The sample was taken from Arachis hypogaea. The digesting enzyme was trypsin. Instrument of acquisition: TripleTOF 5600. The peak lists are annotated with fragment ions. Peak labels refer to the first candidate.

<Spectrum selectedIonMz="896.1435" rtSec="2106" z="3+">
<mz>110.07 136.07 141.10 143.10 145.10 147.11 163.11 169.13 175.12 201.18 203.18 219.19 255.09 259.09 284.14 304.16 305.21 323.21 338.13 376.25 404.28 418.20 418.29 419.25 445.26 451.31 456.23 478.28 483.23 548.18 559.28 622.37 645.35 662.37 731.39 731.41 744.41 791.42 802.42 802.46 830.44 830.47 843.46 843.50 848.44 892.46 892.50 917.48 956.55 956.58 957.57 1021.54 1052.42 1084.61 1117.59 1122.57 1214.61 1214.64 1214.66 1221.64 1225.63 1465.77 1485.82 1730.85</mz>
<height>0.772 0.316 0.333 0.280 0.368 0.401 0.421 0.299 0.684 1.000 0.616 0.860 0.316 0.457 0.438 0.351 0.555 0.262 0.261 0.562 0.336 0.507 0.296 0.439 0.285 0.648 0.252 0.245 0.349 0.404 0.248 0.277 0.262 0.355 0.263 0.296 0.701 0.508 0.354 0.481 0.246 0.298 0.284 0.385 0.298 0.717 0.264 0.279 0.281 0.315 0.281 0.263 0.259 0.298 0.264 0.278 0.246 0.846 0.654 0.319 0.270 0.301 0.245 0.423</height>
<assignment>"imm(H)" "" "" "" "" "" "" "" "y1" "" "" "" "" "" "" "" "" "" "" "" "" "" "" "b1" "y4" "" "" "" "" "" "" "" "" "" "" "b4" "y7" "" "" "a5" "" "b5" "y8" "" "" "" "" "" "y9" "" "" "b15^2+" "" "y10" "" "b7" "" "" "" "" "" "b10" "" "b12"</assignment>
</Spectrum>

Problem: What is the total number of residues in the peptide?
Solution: The peptide has 21 residues.

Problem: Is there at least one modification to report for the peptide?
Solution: Yes (an iTRAQ 8-plex tag on the N-terminus).

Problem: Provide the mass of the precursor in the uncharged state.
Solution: 2685.409 Da, which is the difference m/z − 1.00728 multiplied by 3.

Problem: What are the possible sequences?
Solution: (itraq8)-NSPQVYETLEHQLVVAEAAQR
How sure: almost certain, 99%
Not ruled out: nothing close
Likely co-fragmented peptide: (itraq8)-AAGGTETPWAQTPVTDLTAVGEGR, charge 3, m/z 897.13; its peaks: 418.20 -> y4 | 662.37 -> b5 | 791.42 -> b6 | 892.46 -> b7 | 1214.64 -> y12